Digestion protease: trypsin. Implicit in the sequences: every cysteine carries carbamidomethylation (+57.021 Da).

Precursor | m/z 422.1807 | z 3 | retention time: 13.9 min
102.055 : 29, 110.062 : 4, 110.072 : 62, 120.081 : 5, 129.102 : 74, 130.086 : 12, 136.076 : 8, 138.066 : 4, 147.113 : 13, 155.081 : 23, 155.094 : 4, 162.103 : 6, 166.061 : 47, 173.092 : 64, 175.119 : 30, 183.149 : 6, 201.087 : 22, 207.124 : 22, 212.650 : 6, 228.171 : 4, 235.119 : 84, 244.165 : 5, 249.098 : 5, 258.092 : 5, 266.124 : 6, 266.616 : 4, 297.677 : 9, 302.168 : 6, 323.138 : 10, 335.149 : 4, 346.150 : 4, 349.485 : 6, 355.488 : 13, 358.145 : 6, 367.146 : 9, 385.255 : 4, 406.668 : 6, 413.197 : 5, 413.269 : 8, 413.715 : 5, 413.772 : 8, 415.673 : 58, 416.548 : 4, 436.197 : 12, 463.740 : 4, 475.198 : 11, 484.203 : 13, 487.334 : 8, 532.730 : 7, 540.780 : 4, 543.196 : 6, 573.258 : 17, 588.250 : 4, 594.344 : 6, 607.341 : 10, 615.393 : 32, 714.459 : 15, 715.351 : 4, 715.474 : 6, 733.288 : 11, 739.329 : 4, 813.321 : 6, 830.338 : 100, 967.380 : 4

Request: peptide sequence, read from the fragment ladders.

With m/z 422.1807 and charge 3+, the precursor has a neutral mass of 1263.520 Da.

Series: y; read from: C-terminus; start: water plus a proton (19.018):
y1 175.119: +156.101 = R
y2 335.149: +160.030 = C(+57.02)
y3 436.197: +101.048 = T
y4 573.258: +137.061 = H
y5 733.288: +160.030 = C(+57.02)
y6 830.338: +97.050 = P
From the last y ion to the whole peptide (MH+): 434.19 = residues left unassigned

From these steps alone: [434.19 Da]PCHTCR.

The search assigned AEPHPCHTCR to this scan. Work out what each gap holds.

The gap of 434.19 is AEPH, calculated 434.191.
Total: 1263.524 Da calculated, 1263.520 Da from the precursor.

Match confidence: 99%
Labelled peaks: 102.055 = imm. E, 110.072 = imm. H, 173.092 = a2+, 175.119 = y1+, 201.087 = b2+, 207.124 = PH-CO internal, 235.119 = PH internal, 258.092 = PC internal, 323.138 = y7+++, 335.149 = y2+, 355.488 = y8+++, 358.145 = y5-H2O++, 367.146 = y5++, 406.668 = y6-H2O++, 415.673 = y6++, 436.197 = y3+, 475.198 = y7-H2O++, 484.203 = y7++, 532.730 = y8++, 573.258 = y4+, 588.250 = y9-H2O++, 733.288 = y5+, 830.338 = y6+